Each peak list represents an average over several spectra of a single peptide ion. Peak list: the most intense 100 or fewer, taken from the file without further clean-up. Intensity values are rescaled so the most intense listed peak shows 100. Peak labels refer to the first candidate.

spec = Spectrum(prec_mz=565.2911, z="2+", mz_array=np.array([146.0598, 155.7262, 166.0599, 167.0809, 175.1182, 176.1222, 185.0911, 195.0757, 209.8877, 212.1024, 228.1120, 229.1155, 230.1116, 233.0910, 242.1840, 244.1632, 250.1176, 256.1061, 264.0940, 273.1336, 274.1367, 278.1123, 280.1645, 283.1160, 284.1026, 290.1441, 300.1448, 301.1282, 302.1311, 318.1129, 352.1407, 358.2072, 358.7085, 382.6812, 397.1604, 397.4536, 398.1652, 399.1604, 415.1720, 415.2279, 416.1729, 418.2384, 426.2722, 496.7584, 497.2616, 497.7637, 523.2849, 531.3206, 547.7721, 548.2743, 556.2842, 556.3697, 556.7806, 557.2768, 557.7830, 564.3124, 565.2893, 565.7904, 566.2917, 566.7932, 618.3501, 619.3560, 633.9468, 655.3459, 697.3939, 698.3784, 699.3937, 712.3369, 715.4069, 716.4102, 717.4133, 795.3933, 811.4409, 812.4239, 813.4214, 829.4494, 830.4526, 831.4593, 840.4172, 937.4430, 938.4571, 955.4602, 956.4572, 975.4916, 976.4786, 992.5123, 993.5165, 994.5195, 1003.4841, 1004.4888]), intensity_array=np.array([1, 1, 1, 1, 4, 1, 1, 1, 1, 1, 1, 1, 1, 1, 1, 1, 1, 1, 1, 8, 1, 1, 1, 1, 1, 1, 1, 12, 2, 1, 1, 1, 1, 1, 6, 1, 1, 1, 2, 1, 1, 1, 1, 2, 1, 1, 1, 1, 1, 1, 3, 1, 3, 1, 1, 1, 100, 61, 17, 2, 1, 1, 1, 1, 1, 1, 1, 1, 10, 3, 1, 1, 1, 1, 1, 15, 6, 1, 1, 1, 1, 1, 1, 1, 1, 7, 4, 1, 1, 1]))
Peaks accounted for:
* 175.1182 = y1
* 290.1441 = y2
* 418.2384 = y3
* 531.3206 = y4
* 618.3501 = y5
* 715.4069 = y6
* 358.2072 = y6^2
* 829.4494 = y7
* 415.2279 = y7^2
* 992.5123 = y8
* 496.7584 = y8^2
* 301.1282 = b2
* 415.1720 = b3
* 712.3369 = b6
* 955.4602 = b8
* 697.3939 = y6-H2O
* 698.3784 = y6-NH3
* 811.4409 = y7-H2O
* 812.4239 = y7-NH3
* 975.4916 = y8-NH3
* 283.1160 = b2-H2O
* 397.1604 = b3-H2O
* 937.4430 = b8-H2O
* 273.1336 = a2
* 556.2842 = parent-H2O^2
* 556.7806 = parent-NH3^2
* 565.2893 = parent^2
* 167.0809 = internal-PS-H2O
* 185.0911 = internal-PS
* 212.1024 = internal-NP
* 242.1840 = internal-LK
* 250.1176 = internal-YN-CO
* 278.1123 = internal-YN
* 426.2722 = internal-PSLK
* 176.1222 = y1 13C
* 274.1367 = a2 13C
* 302.1311 = b2 13C
* 358.7085 = y6^2 13C
* 398.1652 = b3-H2O 13C
* 416.1729 = b3 13C
* 497.2616 = y8^2 13C
* 497.7637 = y8^2 13C2
* 557.2768 = parent-NH3^2 13C
* 557.7830 = parent-NH3^2 13C2
* 565.7904 = parent^2 13C
* 566.2917 = parent^2 13C2
* 566.7932 = parent^2 13C3
* 619.3560 = y5 13C
* 699.3937 = y6-NH3 13C
* 716.4102 = y6 13C
* 717.4133 = y6 13C2
* 813.4214 = y7-NH3 13C
* 830.4526 = y7 13C
* 831.4593 = y7 13C2
* 938.4571 = b8-H2O 13C
* 956.4572 = b8 13C
* 976.4786 = y8-NH3 13C
* 993.5165 = y8 13C
* 994.5195 = y8 13C2
Ranked matches:
1. HYNPSLKDR | confident
Modified residues: none | Calculated monoisotopic mass: 1128.5676 Da | Share of listed intensity explained: 98% | Bond coverage: 8 of 8 | Residues the ladder does not order: none

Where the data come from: The fragments were produced by HCD.